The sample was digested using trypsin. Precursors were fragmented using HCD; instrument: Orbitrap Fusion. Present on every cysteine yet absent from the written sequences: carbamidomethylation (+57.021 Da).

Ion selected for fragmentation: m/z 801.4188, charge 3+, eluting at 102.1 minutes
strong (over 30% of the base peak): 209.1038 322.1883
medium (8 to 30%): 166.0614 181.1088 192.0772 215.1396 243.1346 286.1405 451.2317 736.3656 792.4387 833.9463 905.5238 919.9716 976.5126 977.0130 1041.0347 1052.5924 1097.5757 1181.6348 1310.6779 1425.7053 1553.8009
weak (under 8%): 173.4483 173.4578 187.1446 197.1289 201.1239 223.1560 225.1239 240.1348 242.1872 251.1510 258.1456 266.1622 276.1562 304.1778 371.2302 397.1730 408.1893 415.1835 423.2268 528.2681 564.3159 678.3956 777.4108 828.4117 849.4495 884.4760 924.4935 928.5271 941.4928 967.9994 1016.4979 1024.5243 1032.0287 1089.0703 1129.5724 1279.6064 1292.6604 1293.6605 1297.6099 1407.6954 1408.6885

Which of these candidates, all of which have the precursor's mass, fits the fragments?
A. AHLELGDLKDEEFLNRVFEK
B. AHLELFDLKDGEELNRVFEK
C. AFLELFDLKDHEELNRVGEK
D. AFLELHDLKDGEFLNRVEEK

The answer is AHLELGDLKDEEFLNRVFEK, option A.

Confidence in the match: very strong, 99%
Peak annotations:
276.1562 y2
423.2268 y3
678.3956 y5
792.4387 y6
905.5238 y7
1052.5924 y8
1181.6348 y9
1310.6779 y10
1425.7053 y11
1553.8009 y12
777.4108 y12(2+)
833.9463 y13(2+)
919.9716 y15(2+)
976.5126 y16(2+)
1041.0347 y17(2+)
1097.5757 y18(2+)
209.1038 b2
322.1883 b3
451.2317 b4
564.3159 b5
736.3656 b7
849.4495 b8
258.1456 y2-H2O
1292.6604 y10-H2O
1293.6605 y10-NH3
1407.6954 y11-H2O
1408.6885 y11-NH3
967.9994 y16-NH3(2+)
1032.0287 y17-H2O(2+)
1089.0703 y18-NH3(2+)
304.1778 b3-H2O
181.1088 a2
215.1396 internal LE-CO
223.1560 internal HL-CO
225.1239 internal LE-H2O
242.1872 internal LK
243.1346 internal LE
251.1510 internal HL
286.1405 internal LGD
415.1835 internal ELGD
977.0130 y16(2+) M+1